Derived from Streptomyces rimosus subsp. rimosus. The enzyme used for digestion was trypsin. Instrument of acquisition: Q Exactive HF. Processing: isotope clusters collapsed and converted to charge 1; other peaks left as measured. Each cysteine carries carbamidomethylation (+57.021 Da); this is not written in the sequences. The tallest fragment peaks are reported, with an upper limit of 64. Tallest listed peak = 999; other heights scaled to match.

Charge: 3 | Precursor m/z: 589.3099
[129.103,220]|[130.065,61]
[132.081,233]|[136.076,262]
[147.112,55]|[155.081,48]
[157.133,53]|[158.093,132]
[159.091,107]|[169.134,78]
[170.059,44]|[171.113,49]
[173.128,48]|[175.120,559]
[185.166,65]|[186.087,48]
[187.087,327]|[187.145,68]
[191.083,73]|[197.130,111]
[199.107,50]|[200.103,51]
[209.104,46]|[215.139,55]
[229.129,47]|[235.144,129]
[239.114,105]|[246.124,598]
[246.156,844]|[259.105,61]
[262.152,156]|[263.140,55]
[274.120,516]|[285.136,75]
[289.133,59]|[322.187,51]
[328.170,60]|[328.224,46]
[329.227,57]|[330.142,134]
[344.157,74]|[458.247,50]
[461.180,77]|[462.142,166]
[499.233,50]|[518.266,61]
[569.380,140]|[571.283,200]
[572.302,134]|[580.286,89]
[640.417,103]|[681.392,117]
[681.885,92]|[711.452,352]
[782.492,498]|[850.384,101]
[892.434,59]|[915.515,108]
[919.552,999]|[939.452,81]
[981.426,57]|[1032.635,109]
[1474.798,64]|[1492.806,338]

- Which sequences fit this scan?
  SWMGSNAIHAAAPILAR
Estimated probability: 99%

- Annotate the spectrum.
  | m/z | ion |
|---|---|
| 919.552 | y9 |
| 246.156 | y2 |
| 246.124 | a2 |
| 175.120 | y1 |
| 274.120 | b2 |
| 782.492 | y8 |
| 711.452 | y7 |
| 1492.806 | y15 |
| 569.380 | y5 |
| 330.142 | internal GSNA |
| 158.093 | y1-NH3 |
| 681.392 | y14++ |
| 1032.635 | y10 |
| 159.091 | immonium W |
| 640.417 | y6 |
| 1474.798 | y15-H2O |
| 259.105 | internal GSN |
| 322.187 | internal AIH |
| 186.087 | internal NA |
| 229.129 | y2-NH3 |
| 209.104 | internal HA |